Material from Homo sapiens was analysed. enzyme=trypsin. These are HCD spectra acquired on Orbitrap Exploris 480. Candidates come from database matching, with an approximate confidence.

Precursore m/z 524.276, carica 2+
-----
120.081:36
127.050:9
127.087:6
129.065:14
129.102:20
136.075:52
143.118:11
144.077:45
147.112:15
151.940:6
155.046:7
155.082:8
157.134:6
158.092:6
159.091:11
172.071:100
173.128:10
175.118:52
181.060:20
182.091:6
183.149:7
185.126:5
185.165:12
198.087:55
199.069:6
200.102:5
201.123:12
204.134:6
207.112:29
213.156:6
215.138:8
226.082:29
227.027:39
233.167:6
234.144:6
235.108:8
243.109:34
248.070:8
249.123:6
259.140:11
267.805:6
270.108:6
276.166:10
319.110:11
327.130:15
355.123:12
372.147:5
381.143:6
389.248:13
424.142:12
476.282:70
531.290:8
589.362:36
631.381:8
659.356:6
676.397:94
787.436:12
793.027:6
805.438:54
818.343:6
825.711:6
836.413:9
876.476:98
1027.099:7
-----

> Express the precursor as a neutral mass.
Neutral mass: 1046.537 Da; formula: (m/z − 1.00728) × 2.

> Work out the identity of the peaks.
175.118 [y1] | 276.166 [y2] | 389.248 [y3] | 476.282 [y4] | 589.362 [y5] | 676.397 [y6] | 805.438 [y7] | 876.476 [y8] | 172.071 [b1] | 243.109 [b2] | 372.147 [b3] | 158.092 [y1-NH3] | 259.140 [y2-NH3] | 226.082 [b2-NH3] | 355.123 [b3-NH3] | 144.077 [a1] | 173.128 [SL-CO internal] | 201.123 [SL internal] | 215.138 [LT internal]

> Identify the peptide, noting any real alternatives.
[Carbamyl]-QAESLSLTR (85%); else other (15%)

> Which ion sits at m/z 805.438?
The ion observed at m/z 805.438 is y7. It represents the last 7 residues (ESLSLTR), charge 1+.